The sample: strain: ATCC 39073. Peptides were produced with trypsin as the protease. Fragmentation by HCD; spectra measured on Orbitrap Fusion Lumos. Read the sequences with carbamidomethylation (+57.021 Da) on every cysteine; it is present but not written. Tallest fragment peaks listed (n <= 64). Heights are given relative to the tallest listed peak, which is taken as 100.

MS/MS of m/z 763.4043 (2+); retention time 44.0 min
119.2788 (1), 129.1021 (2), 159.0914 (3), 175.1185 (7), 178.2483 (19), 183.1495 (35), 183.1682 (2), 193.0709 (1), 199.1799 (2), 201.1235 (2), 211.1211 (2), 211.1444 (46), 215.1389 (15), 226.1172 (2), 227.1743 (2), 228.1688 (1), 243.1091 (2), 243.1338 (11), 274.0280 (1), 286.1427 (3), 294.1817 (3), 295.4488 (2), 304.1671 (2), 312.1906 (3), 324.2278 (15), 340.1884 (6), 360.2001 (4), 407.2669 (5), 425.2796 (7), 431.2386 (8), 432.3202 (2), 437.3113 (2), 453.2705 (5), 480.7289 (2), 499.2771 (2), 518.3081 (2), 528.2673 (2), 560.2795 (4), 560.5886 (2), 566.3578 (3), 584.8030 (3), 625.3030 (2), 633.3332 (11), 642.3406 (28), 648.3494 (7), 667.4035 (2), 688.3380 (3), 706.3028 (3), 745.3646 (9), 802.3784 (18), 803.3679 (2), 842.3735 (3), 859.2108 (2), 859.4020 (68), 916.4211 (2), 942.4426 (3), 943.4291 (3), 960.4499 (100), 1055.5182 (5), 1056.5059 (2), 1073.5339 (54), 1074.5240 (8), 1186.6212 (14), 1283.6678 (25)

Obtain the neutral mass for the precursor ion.
From (m/z − 1.00728) × 2 we get 1524.794 Da.

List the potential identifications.
LEPLLTGGGQEAGQR [secure, 99%]

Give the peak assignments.
- 175.12: y1
- 360.20: y3
- 431.24: y4
- 560.28: y5
- 688.34: y6
- 745.36: y7
- 802.38: y8
- 859.40: y9
- 960.45: y10
- 480.73: y10²⁺
- 1073.53: y11
- 1186.62: y12
- 1283.67: y13
- 642.34: y13²⁺
- 243.13: b2
- 340.19: b3
- 453.27: b4
- 566.36: b5
- 667.40: b6
- 842.37: y9-NH3
- 942.44: y10-H2O
- 943.43: y10-NH3
- 1055.52: y11-H2O
- 1056.51: y11-NH3
- 528.27: y11-H2O²⁺
- 584.80: y12-H2O²⁺
- 633.33: y13-H2O²⁺
- 215.14: a2
- 312.19: a3
- 425.28: a4
- 183.15: int PL-CO
- 199.18: int LL-CO
- 211.14: int PL
- 227.17: int LL
- 243.11: int GGQ
- 324.23: int PLL